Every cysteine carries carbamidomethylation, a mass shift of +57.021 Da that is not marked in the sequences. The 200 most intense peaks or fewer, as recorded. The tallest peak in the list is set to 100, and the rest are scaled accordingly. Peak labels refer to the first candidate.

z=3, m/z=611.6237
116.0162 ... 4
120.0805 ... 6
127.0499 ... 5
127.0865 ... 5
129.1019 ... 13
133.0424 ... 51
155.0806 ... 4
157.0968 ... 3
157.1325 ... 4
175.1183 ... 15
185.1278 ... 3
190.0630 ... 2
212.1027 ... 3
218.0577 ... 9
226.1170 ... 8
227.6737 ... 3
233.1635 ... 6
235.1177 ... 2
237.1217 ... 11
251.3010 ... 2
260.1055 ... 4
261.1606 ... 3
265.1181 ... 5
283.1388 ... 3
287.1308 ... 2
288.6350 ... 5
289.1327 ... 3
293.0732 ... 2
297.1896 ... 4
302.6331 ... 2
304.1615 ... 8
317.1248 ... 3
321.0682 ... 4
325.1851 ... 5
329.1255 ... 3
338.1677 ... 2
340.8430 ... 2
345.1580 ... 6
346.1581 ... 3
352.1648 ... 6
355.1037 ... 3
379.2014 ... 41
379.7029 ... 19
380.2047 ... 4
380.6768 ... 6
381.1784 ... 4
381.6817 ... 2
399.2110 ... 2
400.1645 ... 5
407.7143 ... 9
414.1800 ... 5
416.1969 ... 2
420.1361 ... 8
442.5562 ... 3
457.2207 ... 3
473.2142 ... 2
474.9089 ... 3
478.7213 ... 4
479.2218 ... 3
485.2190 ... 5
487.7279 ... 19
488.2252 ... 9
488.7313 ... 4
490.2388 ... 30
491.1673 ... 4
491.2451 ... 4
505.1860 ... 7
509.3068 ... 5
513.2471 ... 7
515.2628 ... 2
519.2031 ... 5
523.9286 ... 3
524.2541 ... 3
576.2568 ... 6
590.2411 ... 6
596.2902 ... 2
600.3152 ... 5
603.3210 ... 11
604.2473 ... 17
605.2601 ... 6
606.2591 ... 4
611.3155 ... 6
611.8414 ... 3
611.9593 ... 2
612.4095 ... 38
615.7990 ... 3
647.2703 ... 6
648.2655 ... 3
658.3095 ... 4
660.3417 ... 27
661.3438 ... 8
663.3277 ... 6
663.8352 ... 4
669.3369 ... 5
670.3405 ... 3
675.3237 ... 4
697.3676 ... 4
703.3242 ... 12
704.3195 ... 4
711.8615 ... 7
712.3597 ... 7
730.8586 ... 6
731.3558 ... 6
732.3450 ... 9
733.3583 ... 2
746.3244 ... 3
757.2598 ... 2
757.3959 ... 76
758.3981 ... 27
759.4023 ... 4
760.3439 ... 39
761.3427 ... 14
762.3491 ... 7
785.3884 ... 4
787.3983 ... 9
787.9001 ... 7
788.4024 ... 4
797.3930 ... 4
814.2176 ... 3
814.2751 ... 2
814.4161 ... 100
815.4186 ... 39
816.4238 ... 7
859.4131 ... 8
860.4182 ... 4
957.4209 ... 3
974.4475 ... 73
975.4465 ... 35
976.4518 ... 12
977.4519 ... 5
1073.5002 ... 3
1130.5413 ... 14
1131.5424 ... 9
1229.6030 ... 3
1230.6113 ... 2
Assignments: 127.09 internal GP-CO, 129.10 internal VG-CO, 133.04 imm. C(cam), 155.08 internal GP, 157.10 internal VG, 157.13 a_2, 175.12 y_1, 185.13 b_2, 190.06 internal CG-CO, 212.10 internal GPG, 218.06 internal CG, 260.11 internal CV, 287.13 y_2-NH3, 293.07 internal CC-CO, 304.16 y_2, 317.12 internal GVC, 321.07 internal CC, 325.19 internal GPGL, 345.16 b_3, 346.16 b_3 isotope, 379.20 y_6++, 379.70 y_6++ isotope, 380.20 y_6++ 2nd isotope, 407.71 y_7++, 414.18 internal VCGP, 416.20 internal CVVG, 420.14 internal CCV, 473.21 y_3-NH3, 478.72 y_8-H2O++, 479.22 y_8-H2O++ isotope, 487.73 y_8++, 488.23 y_8++ isotope, 488.73 y_8++ 2nd isotope, 490.24 y_3, 491.25 y_3 isotope, 505.19 b_4, 519.20 internal CCVV, 603.32 y_4, 660.34 y_5, 661.34 y_5 isotope, 703.32 b_6, 732.35 a_7, 757.40 y_6, 758.40 y_6 isotope, 759.40 y_6 2nd isotope, 760.34 b_7, 761.34 b_7 isotope, 762.35 b_7 2nd isotope, 797.39 y_7-NH3, 814.42 y_7, 815.42 y_7 isotope, 816.42 y_7 2nd isotope, 859.41 b_8, 860.42 b_8 isotope, 957.42 y_8-NH3, 974.45 y_8, 975.45 y_8 isotope, 976.45 y_8 2nd isotope, 977.45 y_8 3rd isotope, 1130.54 y_10, 1131.54 y_10 isotope, 1229.60 y_11, 1230.61 y_11 isotope
Sequence: LACCVVGVCGPGLWER [0.99]
Elemental formula: C78H125N23O22S3 | Calculated mass: 1831.8532 Da | Intensity explained: 72% | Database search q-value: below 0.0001 | Taxon: Homo sapiens | Neutral mass: 1831.849 Da

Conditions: Sample origin: Homo sapiens. The sample: material: colon biopsy tissue; clinical group: severe ulcerative colitis; treatment: none (no infliximab history). The enzyme used for digestion was trypsin. How were the spectra acquired? On Orbitrap Exploris 480, using HCD.